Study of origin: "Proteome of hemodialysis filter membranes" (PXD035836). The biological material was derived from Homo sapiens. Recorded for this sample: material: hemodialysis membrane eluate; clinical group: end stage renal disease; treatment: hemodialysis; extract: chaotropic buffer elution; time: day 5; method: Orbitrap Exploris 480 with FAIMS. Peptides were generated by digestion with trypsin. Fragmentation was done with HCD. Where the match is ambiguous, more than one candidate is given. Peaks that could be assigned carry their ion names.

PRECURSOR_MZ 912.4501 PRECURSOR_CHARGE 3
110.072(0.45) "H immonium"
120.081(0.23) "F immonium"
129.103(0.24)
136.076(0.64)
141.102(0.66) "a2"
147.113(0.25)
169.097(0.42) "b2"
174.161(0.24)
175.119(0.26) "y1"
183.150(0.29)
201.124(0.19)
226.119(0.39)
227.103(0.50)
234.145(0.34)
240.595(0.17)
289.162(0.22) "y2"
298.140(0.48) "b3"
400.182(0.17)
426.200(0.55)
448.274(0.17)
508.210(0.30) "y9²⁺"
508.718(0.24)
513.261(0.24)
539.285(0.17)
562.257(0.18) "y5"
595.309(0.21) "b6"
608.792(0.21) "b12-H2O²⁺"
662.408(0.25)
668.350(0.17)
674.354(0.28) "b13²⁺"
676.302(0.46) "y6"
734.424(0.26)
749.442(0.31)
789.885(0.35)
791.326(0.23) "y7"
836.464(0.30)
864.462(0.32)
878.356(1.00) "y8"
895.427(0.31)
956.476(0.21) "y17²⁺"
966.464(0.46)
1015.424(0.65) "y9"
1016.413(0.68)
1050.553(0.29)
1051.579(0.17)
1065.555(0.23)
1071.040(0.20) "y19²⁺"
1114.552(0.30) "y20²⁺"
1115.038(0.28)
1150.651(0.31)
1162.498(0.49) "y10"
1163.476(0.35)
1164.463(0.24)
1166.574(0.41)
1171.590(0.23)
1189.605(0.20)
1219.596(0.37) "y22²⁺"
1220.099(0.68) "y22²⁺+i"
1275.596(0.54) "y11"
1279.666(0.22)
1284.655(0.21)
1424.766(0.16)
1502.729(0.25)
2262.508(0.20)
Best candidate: APEPISTQSHSVLILFHSDNSGENR, 99%
PTMs: none | Chemical formula: C117H183N35O41 | Monoisotopic mass: 2734.3311 Da | Mass error: -0.9 ppm | Share of listed intensity explained: 43% | Bond coverage: 15 of 24 | Protein: Mannan-binding lectin serine protease 1 (MASP1, P48740) | Protein positions: 264-288 | Stretches of unproven order: A1-P2, P4-I5, T7-Q8, S9-L13, S21-E23